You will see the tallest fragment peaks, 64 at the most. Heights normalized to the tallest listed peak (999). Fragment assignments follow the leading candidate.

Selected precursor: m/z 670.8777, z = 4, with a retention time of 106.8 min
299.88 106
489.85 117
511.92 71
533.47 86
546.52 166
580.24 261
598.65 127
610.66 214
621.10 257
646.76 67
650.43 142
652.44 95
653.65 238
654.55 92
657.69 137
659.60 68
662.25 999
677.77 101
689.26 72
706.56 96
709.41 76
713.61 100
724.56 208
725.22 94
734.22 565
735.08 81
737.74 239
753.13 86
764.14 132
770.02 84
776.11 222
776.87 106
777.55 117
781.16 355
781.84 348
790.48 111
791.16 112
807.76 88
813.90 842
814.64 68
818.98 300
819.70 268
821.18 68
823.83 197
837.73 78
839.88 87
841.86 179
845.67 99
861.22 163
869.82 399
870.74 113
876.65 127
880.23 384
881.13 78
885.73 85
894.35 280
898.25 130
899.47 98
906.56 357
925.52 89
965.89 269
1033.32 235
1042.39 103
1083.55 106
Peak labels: y6 713.61 | y7 +Y 876.65 | y10++ +HNI 621.10 | y11++ +L 677.77 | y12++ +L 734.22 | y12+++ 489.85 | y13++ +I 790.48 | y14++ +G 818.98 | y14+++ 546.52 | y15++ +T 869.82 | y21+++ 813.90 | b7 814.64 | b18++ 1042.39 | b6-H2O 709.41 | b10-H2O 1083.55 | b15-H2O++ 837.73
What it could be:
1. EILDKQSETGILLHNIYDLKPLK (0.50)
2. EILDKQSETGIILHNIYDLKPLK (0.50)
The sequence fits with Ile and with Leu.
Precursor neutral mass: 2679.482 Da

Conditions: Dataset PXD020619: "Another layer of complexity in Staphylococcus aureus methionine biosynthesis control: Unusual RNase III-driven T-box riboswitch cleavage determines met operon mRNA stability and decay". Species: Staphylococcus aureus subsp. aureus str. Newman. Conditions of this sample: strain: Newman; material: cells; medium: chemically defined medium without methionine; treatment: methionine addition after methionine deprivation; dose: 10 mM methionine; time: 240 min after methionine addition; method: Orbitrap Elite, label-free. Protease for the digest: trypsin. Fragmentation mode: CID. Expect fragment mass errors of up to 0.5 m/z.